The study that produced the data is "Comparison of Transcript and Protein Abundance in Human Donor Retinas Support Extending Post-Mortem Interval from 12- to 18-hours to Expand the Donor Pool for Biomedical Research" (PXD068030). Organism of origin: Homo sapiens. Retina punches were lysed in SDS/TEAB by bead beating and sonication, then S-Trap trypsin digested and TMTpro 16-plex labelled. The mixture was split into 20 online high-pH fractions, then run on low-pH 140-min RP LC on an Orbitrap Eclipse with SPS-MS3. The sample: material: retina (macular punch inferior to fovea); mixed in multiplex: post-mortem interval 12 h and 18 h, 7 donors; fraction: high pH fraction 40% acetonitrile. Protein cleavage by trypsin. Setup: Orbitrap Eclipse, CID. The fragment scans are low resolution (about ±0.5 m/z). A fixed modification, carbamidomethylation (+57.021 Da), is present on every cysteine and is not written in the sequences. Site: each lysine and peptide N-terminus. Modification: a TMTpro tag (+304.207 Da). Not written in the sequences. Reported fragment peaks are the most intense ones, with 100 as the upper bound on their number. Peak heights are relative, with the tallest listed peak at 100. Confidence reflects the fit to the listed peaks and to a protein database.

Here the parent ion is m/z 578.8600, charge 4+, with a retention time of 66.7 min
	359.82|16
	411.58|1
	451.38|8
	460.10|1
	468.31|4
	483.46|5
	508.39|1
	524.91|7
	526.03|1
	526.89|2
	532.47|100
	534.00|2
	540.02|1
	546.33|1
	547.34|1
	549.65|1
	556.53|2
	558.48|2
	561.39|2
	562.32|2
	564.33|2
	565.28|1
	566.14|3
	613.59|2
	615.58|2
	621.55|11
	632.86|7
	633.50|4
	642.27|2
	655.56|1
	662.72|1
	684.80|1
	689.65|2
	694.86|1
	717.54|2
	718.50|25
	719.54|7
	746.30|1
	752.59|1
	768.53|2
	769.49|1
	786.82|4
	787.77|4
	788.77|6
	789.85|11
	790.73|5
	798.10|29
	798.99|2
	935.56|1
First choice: QLEM[+15.9949]ILNKPGLK
Est. probability: 99%
Theoretical neutral mass: 2311.4119 Da
Precursor error: -0.4 ppm
Intensity explained: 74%
Backbone bonds with an ion: 6 of 11
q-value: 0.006
Measured neutral mass: 2311.411 Da
Order not shown by the fragments: Q1-I5, N7-K8
Identified fragments: y1 (451.38) | y2 (564.33) | y3 (621.55) | y4 (718.50) | y4²⁺ (359.82) | y6²⁺ (632.86) | y7²⁺ (689.65) | b6²⁺ (524.91) | b8²⁺ (798.10) | b8³⁺ (532.47) | b8-NH3²⁺ (789.85) | y2 isotope (565.28) | y4 isotope (719.54)